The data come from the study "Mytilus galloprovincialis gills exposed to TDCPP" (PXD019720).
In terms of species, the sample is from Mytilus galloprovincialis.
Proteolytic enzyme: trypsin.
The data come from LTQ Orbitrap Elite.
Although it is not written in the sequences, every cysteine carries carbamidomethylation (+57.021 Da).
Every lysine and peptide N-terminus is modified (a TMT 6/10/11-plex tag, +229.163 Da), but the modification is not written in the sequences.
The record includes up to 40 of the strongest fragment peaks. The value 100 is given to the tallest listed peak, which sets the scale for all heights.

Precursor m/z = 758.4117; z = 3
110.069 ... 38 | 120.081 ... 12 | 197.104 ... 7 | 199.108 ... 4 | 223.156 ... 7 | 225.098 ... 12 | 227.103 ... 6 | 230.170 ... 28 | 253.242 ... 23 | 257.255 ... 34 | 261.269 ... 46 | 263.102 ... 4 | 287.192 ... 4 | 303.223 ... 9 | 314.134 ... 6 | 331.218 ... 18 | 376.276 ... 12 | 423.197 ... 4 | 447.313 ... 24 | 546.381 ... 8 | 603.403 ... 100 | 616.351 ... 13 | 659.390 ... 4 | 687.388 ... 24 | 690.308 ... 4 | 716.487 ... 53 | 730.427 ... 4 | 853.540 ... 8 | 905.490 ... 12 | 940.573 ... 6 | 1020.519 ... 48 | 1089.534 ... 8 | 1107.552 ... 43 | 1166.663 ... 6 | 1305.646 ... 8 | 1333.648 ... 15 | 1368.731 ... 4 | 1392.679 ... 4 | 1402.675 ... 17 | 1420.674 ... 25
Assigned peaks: 376.276 (y1+ +K), 447.313 (y2+ +A), 546.381 (y3+ +V), 603.403 (y4+ +G), 716.487 (y5+ +I), 853.540 (y6+ +H), 940.573 (y7+ +S), 1166.663 (y9+ +PE), 1368.731 (y11+ +DS), 331.218 (b1+ +T), 616.351 (b4+ +PTS), 687.388 (b5+ +A), 905.490 (b7+ +AF), 1020.519 (b8+ +D), 1107.552 (b9+ +S), 1333.648 (b11+ +PE), 1420.674 (b12+ +S), 1089.534 (b9-H2O+), 1402.675 (b12-H2O+), 303.223 (a1+), 659.390 (a5+), 1305.646 (a11+), 1392.679 (a12+), 197.104 (int. SH-CO), 199.108 (int. PT), 225.098 (int. SH), 227.103 (int. PE), 263.102 (int. FD), 314.134 (int. SPE), 110.069 (imm. H), 120.081 (imm. F), 230.170 (whole tag)
Peptide call: TPTSAAFDSPESHIGVAK, almost certain, 99%
PTMs: only the fixed ones | Calculated monoisotopic mass: 2272.2105 Da | Intensity explained: 82% | Bond coverage: 13 of 17 | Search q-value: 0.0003 | Species: Mytilus galloprovincialis